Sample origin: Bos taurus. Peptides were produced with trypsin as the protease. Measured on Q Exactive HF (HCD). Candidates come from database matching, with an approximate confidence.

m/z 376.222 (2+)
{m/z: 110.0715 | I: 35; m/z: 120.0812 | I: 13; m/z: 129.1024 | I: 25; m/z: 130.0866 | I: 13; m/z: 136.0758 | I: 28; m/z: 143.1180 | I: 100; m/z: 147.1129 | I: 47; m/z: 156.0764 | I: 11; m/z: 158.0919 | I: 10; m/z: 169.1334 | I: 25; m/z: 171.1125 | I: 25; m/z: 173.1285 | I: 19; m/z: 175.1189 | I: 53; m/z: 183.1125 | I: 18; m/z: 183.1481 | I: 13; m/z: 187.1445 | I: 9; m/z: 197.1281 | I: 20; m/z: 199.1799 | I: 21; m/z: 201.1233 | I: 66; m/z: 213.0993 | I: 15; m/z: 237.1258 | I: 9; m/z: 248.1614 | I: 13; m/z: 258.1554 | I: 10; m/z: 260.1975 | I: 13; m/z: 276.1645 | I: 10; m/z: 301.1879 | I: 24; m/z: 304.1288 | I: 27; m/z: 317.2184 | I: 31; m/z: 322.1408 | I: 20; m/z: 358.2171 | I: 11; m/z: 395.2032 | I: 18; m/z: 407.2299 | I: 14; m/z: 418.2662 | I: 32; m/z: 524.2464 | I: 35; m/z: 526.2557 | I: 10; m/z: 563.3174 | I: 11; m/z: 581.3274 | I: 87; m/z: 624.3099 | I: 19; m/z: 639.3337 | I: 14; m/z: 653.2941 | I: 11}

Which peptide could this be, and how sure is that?
1) AVYTGIK [0.99]

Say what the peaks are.
129.1024: y1-H2O
130.0866: y1-NH3
136.0758: imm Y
143.1180: a2
147.1129: y1
171.1125: b2
201.1233: y4-NH3++
260.1975: y2
304.1288: int. YTG-H2O
317.2184: y3
322.1408: int. YTG
418.2662: y4
563.3174: y5-H2O
581.3274: y5

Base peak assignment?
The peak at m/z 143.1180 is a2: the first 2 residues (AV), charge 1+, minus CO.

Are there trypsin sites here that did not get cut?
No.

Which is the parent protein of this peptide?
Polysaccharide biosynthesis domain containing 1 (PBDC1, F1MV85), residues 157 to 163; the same sequence is also encoded elsewhere (other genes: 1).

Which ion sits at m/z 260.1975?
You are looking at y2 at m/z 260.1975, which corresponds to the last 2 residues (IK), charge 1+.